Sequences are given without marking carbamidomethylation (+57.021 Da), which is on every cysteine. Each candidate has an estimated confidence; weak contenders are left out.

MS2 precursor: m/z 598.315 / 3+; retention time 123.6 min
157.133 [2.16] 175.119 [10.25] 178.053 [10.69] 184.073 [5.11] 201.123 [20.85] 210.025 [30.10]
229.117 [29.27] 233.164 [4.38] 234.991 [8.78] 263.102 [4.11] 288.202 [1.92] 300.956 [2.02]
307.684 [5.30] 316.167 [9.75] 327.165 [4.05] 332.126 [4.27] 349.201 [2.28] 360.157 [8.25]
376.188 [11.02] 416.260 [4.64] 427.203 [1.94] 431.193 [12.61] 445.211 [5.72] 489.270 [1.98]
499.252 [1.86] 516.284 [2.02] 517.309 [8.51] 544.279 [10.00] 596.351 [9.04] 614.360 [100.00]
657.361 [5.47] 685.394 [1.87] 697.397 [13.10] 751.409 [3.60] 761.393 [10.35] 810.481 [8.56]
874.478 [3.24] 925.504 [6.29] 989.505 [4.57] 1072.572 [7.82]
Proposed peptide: VEMAILFDLM[Oxidation]PTQIR 99%
Modifications: oxidation on M10
Monoisotopic mass: 1791.9263 Da
Share of listed intensity explained: 81%
Bonds covered: 13 of 14
Precursor neutral mass: 1791.923 Da
Residues the ladder does not order: V1-E2
Ion assignments:
mz,ion
175.119,y1
201.123,a2
229.117,b2
263.102,int. FD
288.202,y2
307.684,y5^2+
316.167,int. MAI
327.165,int. PTQ
332.126,int. EMA
360.157,b3
376.188,int. LFD
416.260,y3
431.193,b4
445.211,int. EMAI
489.270,int. ILFD
516.284,a5
517.309,y4
544.279,b5
596.351,y5-18
614.360,y5
657.361,b6
697.397,y6-64
761.393,y6
810.481,y7-64
874.478,y7
925.504,y8-64
989.505,y8
1072.572,y9-64

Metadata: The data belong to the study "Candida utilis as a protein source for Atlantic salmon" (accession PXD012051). The sample was prepared from Salmo salar. The sample: material: blood plasma. Proteolytic enzyme: trypsin. The peptides were measured on Q Exactive.